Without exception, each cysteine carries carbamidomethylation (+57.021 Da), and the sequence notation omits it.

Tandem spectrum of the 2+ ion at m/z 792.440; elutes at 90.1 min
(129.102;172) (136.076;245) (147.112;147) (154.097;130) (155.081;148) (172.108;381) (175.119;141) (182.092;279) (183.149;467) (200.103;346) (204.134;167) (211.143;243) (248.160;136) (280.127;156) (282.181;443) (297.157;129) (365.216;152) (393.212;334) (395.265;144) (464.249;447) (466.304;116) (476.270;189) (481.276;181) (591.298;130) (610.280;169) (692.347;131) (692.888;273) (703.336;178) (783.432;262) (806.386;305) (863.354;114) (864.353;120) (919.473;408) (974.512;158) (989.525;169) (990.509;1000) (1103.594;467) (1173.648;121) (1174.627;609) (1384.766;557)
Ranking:
* QAPIAIALNTN(deam)EVTK - 0.99
Calculated monoisotopic mass: 1582.8566 Da
Bond coverage: 12 of 14
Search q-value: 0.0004
Observed mass: 1582.865 Da
Peak identities:
* 129.102 = y1-H2O
* 147.112 = y1
* 172.108 = a2
* 182.092 = b2-H2O
* 183.149 = int PI-CO
* 200.103 = b2
* 211.143 = int PI
* 248.160 = y2
* 280.127 = b3-NH3
* 282.181 = int API
* 297.157 = b3
* 393.212 = b4-NH3
* 395.265 = int PIAI
* 464.249 = b5-NH3
* 466.304 = int PIAIA
* 476.270 = y4
* 481.276 = b5
* 591.298 = y5
* 692.347 = y6
* 692.888 = y13++
* 783.432 = prec-H2O++
* 806.386 = y7
* 919.473 = y8
* 990.509 = y9
* 1103.594 = y10
* 1174.627 = y11
* 1384.766 = y13

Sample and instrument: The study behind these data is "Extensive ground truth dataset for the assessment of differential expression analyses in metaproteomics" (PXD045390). Enzyme: trypsin. Note that the data were acquired on Orbitrap Exploris 480 with HCD fragmentation.